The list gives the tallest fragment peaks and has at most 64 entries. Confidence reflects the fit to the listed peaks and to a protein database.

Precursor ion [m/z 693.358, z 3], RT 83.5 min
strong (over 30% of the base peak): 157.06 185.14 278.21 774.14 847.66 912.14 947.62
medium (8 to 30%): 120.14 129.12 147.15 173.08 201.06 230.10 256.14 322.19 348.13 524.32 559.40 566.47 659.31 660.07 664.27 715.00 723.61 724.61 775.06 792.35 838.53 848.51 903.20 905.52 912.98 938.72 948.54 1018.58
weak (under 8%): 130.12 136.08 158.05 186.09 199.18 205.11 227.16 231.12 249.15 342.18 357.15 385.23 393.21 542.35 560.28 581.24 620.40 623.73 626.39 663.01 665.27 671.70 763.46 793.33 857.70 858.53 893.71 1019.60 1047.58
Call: ALAEFTQADILLQRDDMK
Posterior probability: 0.99
Chemical formula: C90H148N24O30S; Calculated mass: 2077.0514 Da; Share of listed intensity explained: 67%; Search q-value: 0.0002; Neutral mass: 2077.052 Da; Order not fixed by the main ion series: A1-L2, A8-D9, R14-D15
Peak labels:
  120.14 immonium F
  129.12 y1-H2O
  147.15 y1
  157.06 a2
  185.14 b2
  256.14 b3
  278.21 y2
  385.23 b4
  393.21 y3
  566.47 y9 2+
  659.31 y11 2+
  664.27 y5
  665.27 y5 isotope
  723.61 y12 2+
  774.14 y13 2+
  792.35 y6
  793.33 y6 isotope
  838.53 y14-H2O 2+
  847.66 y14 2+
  903.20 y15-H2O 2+
  905.52 y7
  912.14 y15 2+
  938.72 y16-H2O 2+
  947.62 y16 2+
  1018.58 y8
  1019.60 y8 isotope

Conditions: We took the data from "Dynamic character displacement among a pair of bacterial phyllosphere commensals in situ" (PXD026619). Organisms in this study: Rhizobium sp. Leaf68 and Sphingomonas sp. Leaf257. Proteolysis: trypsin. Instrument: Orbitrap Fusion; fragmentation: HCD. Expect fragment mass errors of up to 0.5 m/z.